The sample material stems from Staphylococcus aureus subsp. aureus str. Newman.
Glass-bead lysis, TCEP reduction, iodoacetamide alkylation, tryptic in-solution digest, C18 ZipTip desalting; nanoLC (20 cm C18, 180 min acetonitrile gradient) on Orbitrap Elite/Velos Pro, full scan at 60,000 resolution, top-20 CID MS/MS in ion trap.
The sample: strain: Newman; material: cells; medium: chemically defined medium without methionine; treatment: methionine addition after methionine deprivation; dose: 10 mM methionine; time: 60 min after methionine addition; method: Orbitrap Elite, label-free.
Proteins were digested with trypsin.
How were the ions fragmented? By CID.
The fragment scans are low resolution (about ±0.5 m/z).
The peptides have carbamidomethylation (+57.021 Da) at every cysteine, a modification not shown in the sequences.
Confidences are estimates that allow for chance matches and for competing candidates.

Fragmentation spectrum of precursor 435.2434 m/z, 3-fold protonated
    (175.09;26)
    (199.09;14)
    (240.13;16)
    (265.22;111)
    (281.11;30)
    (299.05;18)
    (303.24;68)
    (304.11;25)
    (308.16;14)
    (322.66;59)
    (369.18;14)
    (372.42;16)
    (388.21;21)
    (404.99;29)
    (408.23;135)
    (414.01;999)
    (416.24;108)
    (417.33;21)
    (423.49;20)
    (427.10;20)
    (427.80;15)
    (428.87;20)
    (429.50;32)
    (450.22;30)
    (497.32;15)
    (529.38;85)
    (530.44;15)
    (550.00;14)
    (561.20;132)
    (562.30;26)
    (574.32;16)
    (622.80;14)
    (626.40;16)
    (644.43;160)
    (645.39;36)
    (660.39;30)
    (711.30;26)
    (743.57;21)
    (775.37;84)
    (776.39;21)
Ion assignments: 175.09 (y1) | 265.22 (y4(2+)) | 281.11 (b4(2+)) | 303.24 (y2) | 388.21 (b6(2+)) | 416.24 (y3) | 417.33 (y3 isotope) | 529.38 (y4) | 530.44 (y4 isotope) | 561.20 (b4) | 562.30 (b4 isotope) | 644.43 (y5) | 645.39 (y5 isotope) | 660.39 (b5) | 743.57 (y6) | 775.37 (b6) | 776.39 (b6 isotope)
Match: RM(ox)EQVDLIKR, 99%
PTMs: oxidation on M2; Mass error: +0.4 ppm; Explained intensity: 39%; Bond coverage: 6 of 9; Species: Staphylococcus aureus; Neutral mass: 1302.708 Da; Residues the ladder does not order: R1-Q4